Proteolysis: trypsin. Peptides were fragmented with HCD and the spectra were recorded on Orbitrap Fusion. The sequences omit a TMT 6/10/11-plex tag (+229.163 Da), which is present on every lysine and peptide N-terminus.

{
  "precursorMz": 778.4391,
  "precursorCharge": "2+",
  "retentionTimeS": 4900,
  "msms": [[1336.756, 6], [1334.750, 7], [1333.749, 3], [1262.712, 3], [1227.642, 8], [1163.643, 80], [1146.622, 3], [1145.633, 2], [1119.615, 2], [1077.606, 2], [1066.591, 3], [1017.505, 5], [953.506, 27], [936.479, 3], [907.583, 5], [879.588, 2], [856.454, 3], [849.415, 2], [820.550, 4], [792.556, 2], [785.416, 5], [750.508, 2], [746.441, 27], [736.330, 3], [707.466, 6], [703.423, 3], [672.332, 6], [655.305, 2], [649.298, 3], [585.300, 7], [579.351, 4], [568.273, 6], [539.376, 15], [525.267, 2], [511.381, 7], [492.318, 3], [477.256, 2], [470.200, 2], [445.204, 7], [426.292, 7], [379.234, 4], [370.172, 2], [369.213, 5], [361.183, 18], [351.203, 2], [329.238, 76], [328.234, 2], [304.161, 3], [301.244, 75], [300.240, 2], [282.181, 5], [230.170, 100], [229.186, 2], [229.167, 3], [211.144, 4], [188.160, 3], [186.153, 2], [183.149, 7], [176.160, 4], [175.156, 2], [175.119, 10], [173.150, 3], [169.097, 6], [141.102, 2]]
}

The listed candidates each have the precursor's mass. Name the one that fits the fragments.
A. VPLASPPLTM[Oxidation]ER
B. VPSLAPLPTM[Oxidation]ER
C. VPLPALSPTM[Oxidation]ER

C, i.e. VPLPALSPTM[Oxidation]ER. b and y ions matched to peaks: 7 for A, 7 for B and 13 for C.

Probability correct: 99%
Ions assigned:
ion	m/z
y(1)+	175.119
tag ion	230.170
int(LPA)	282.181
a(1)+	301.244
y(2)+	304.161
b(1)+	329.238
int(PALS)	369.213
int(PLPA)	379.234
b(2)+	426.292
int(PLPAL)	492.318
a(3)+	511.381
b(3)+	539.376
int(PLPALS)	579.351
y(5)-CH4SO+	585.300
y(5)+	649.298
y(6)-CH4SO+	672.332
b(5)+	707.466
y(6)+	736.330
p-CH4SO++	746.441
y(7)-CH4SO+	785.416
a(6)+	792.556
b(6)+	820.550
y(7)+	849.415
y(8)-CH4SO+	856.454
a(7)+	879.588
b(7)+	907.583
y(9)-CH4SO+	953.506
y(9)+	1017.505
y(10)-CH4SO+	1066.591
y(11)-CH4SO+	1163.643
y(11)+	1227.642